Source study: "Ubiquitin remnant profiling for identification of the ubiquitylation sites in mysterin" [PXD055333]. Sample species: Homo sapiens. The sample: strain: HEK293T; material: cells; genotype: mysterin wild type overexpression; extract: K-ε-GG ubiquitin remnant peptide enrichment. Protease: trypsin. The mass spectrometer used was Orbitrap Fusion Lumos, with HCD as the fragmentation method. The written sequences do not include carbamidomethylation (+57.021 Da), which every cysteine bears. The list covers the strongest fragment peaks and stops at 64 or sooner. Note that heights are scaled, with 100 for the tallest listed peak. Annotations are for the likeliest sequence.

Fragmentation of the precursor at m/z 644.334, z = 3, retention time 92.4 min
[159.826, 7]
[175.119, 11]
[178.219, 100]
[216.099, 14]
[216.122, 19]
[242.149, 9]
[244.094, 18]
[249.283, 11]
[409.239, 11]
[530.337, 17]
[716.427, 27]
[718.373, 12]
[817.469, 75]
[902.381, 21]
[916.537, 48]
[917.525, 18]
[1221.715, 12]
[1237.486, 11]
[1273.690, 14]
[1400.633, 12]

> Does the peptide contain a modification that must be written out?
Yes. The peptide carries the following: a diglycine remnant of ubiquitin on K14.

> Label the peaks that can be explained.
ion	m/z
y1+	175.119
y3+	530.337
y4+	716.427
y5+	817.469
y5++	409.239
y6+	916.537
y9+	1273.690
b2+	244.094
b8+	902.381
a2+	216.099

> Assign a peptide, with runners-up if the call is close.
{"NETVDVEDIVTWLK(+114.04)R": "very strong, 99%"}

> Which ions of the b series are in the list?
b2 and b8.